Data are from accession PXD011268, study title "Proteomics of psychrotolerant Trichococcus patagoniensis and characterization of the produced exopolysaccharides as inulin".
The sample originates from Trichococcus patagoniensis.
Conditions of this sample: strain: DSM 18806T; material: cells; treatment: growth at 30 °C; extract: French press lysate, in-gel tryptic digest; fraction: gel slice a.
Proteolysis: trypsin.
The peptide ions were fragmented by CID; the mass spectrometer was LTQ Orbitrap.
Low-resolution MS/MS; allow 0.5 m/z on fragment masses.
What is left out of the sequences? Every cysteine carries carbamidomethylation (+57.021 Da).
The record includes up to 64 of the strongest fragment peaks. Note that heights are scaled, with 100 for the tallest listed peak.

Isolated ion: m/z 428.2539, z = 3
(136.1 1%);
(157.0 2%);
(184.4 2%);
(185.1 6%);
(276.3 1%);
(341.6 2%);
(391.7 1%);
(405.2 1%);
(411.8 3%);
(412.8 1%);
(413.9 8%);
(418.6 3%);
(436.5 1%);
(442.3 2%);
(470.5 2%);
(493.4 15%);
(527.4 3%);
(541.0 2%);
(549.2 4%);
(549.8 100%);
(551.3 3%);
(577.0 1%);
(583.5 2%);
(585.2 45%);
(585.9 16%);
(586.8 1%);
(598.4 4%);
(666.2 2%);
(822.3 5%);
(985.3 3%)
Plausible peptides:
- IALYGVDYLKK: secure
Theoretical neutral mass: 1281.7333 Da
Error: +5.1 ppm
Explained intensity: 76%
Cleavages seen: 6 of 10
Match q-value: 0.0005
Source protein: Formate acetyltransferase (C8U37_10680, A0A2T5IM95)
Protein positions: 178-188
Observed mass: 1281.740 Da
Ions assigned: 551.3 y4, 666.2 y5 +D, 822.3 y7 +GV, 411.8 y7^2+, 985.3 y8 +Y, 493.4 y8^2+, 549.8 y9^2+ +L, 585.2 y10^2+ +A, 185.1 b2 +IA, 157.0 a2